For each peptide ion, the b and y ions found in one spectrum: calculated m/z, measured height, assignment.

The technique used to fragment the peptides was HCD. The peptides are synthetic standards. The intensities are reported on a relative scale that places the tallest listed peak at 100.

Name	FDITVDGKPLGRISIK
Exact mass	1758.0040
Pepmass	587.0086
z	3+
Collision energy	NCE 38
m/z (Th)      intensity (%) annotation
=========================================
147.113       20            y(1)
260.197       4             y(2)
263.103       34            b(2)
347.229       3             y(3)
376.187       3             b(3)
442.290       17            y(8)²⁺
460.313       2             y(4)
477.234       4             b(4)
506.337       2             y(9)²⁺
534.848       12            y(10)²⁺
592.362       14            y(11)²⁺
641.896       9             y(12)²⁺
673.436       7             y(6)
692.420       22            y(13)²⁺
748.962       9             y(14)²⁺
786.520       6             y(7)
806.475       8             y(15)²⁺
883.572       100           y(8)
1011.667      2             y(9)
1068.689      7             y(10)
1183.716      10            y(11)
1282.784      2             y(12)

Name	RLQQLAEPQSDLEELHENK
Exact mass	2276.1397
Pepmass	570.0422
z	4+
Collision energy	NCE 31
m/z (Th)      intensity (%) annotation
=========================================
147.113       8             y(1)
199.629       2             b(3)²⁺
261.156       12            y(2)
263.658       16            b(4)²⁺
264.132       2             y(4)²⁺
270.192       8             b(2)
320.200       16            b(5)²⁺
355.719       6             b(6)²⁺
385.196       2             y(6)²⁺
390.198       7             y(3)
398.251       20            b(3)
449.717       2             y(7)²⁺
480.232       50            y(12)³⁺
506.259       6             y(8)²⁺
523.246       1             y(13)³⁺
526.310       81            b(4)
527.257       13            y(4)
563.772       5             y(9)²⁺
607.288       20            y(10)²⁺
639.394       43            b(5)
640.341       7             y(5)
671.318       9             y(11)²⁺
710.431       39            b(6)
719.844       100           y(12)²⁺
769.384       11            y(6)
784.365       3             y(13)²⁺
819.884       3             y(14)²⁺
839.473       39            b(7)
898.427       10            y(7)
1011.511      7             y(8)
1126.537      6             y(9)
1213.570      18            y(10)
1341.628      2             y(11)

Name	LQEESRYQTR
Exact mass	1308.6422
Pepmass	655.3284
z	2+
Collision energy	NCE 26
m/z (Th)      intensity (%) annotation
=========================================
175.119       44            y(1)
242.150       47            b(2)
405.714       100           y(6)²⁺
470.236       60            y(7)²⁺
500.235       6             b(4)
567.289       27            y(4)
598.786       8             y(9)²⁺
743.368       17            b(6)
1034.490      8             b(8)
1135.538      35            b(9)

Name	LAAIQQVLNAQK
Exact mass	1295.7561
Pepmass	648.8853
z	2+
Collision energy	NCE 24
m/z (Th)      intensity (%) annotation
=========================================
147.113       15            y(1)
185.128       37            b(2)
256.166       71            b(3)
275.171       10            y(2)
346.208       19            y(3)
369.250       32            b(4)
460.251       48            y(4)
464.764       16            y(8)²⁺
497.308       16            b(5)
521.306       18            y(9)²⁺
556.825       26            y(10)²⁺
573.336       42            y(5)
592.343       9             y(11)²⁺
625.367       13            b(6)
672.404       35            y(6)
724.435       22            b(7)
800.462       58            y(7)
837.519       15            b(8)
928.521       100           y(8)
951.562       6             b(9)
1022.599      6             b(10)
1041.605      23            y(9)
1112.642      25            y(10)
1150.658      6             b(11)
1183.679      4             y(11)

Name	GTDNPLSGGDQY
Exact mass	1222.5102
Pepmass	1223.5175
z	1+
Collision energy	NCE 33
m/z (Th)      intensity (%) annotation
=========================================
159.076       11            b(2)
182.081       2             y(1)
274.103       8             b(3)
310.140       19            y(2)
388.146       51            b(4)
425.167       5             y(3)
482.188       2             y(4)
485.199       48            b(5)
539.210       9             y(5)
598.283       43            b(6)
626.242       38            y(6)
685.315       41            b(7)
739.326       7             y(7)
742.337       13            b(8)
799.358       9             b(9)
836.378       100           y(8)
914.385       8             b(10)
1042.444      5             b(11)

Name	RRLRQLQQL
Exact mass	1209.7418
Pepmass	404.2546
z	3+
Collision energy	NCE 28
m/z (Th)      intensity (%) annotation
=========================================
132.102       29            y(1)
157.108       4             b(2)²⁺
260.160       5             y(2)
291.701       7             b(4)²⁺
355.730       8             b(5)²⁺
393.235       16            y(6)²⁺
412.272       34            b(6)²⁺
476.302       100           b(7)²⁺
540.331       65            b(8)²⁺
785.463       2             y(6)

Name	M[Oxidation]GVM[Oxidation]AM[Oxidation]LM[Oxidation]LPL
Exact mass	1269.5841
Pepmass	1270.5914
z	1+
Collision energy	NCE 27
m/z (Th)      intensity (%) annotation
=========================================
451.168       8             b(4)
522.205       17            b(5)
669.240       19            b(6)
782.325       34            b(7)
929.360       47            b(8)
1042.444      100           b(9)

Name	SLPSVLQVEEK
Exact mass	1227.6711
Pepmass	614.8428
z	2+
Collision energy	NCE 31
m/z (Th)      intensity (%) annotation
=========================================
147.113       4             y(1)
201.123       10            b(2)
276.155       5             y(2)
298.176       1             b(3)
373.208       1             y(6)²⁺
385.208       1             b(4)
405.198       3             y(3)
466.258       1             y(8)²⁺
504.266       5             y(4)
514.785       100           y(9)²⁺
571.327       1             y(10)²⁺
597.361       1             b(6)
632.325       6             y(5)
745.409       13            y(6)
844.477       10            y(7)
931.509       13            y(8)
1028.562      20            y(9)

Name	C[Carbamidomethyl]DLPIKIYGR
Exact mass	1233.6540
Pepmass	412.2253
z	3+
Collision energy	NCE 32
m/z (Th)      intensity (%) annotation
=========================================
175.119       57            y(1)
232.140       14            y(2)
254.648       2             y(4)²⁺
276.065       43            b(2)
318.695       17            y(5)²⁺
375.237       5             y(6)²⁺
389.149       32            b(3)
395.204       90            y(3)
423.763       52            y(7)²⁺
480.305       11            y(8)²⁺
486.202       16            b(4)
508.288       100           y(4)
537.819       2             y(9)²⁺
636.383       83            y(5)
749.467       23            y(6)
846.520       19            y(7)